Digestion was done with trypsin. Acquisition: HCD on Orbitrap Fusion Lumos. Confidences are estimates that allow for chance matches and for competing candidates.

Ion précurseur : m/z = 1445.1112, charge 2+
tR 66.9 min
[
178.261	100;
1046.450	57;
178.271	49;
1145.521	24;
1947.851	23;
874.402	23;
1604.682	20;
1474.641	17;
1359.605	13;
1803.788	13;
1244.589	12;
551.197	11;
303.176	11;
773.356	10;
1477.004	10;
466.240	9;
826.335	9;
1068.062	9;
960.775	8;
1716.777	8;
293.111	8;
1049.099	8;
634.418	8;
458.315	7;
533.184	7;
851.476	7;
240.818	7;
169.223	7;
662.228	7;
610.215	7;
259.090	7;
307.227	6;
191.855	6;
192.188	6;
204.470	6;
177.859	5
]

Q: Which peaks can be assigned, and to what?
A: 259.090 -> EE internal, 293.111 -> YE internal, 303.176 -> y(2), 466.240 -> y(3), 551.197 -> YEEE internal, 773.356 -> y(6), 874.402 -> y(7), 1046.450 -> y(9), 1145.521 -> y(10), 1244.589 -> y(11), 1359.605 -> y(12), 1474.641 -> y(13), 1716.777 -> y(15), 1803.788 -> y(16), 1947.851 -> y(18)

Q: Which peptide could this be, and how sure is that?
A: EVYEEEYGSSLEDDVVGDTSGYYQR
Posterior probability: 99%

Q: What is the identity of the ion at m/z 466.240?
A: That's y(3) at m/z 466.240, in other words the last 3 residues (YQR), charge 1+.

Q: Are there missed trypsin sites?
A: No, none.

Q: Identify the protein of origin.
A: Annexin (ANXA5, A0A2I3MLS4, Papio anubis), residues 293 to 317.

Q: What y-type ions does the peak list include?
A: y2, y3, y6, y7, y9, y10, y11, y12, y13, y15, y16 and y18.